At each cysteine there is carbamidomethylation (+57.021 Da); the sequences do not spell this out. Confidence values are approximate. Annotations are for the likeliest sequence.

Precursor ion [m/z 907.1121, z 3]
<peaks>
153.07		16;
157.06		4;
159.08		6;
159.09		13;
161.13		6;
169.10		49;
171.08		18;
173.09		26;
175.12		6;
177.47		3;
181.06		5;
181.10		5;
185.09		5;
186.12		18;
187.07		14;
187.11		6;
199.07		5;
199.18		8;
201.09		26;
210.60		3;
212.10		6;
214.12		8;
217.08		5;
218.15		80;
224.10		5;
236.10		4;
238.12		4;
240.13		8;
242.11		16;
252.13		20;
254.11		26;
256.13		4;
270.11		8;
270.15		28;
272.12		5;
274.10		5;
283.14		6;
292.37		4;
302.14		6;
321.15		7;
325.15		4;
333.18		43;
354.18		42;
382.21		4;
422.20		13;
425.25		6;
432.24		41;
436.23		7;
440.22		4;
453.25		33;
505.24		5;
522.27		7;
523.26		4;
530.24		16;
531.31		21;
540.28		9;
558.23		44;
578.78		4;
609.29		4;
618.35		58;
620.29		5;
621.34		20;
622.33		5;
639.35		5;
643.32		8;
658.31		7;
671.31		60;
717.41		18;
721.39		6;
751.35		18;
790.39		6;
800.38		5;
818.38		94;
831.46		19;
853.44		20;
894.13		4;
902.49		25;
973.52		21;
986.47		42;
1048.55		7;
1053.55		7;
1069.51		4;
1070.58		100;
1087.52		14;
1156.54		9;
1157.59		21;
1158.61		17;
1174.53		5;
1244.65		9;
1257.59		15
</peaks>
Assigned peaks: nothing assigned
Proposed peptide: none found

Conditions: The sample derives from Mus musculus. The peptides come from proteins digested with trypsin. Mass spectrometer Q Exactive, fragmentation HCD.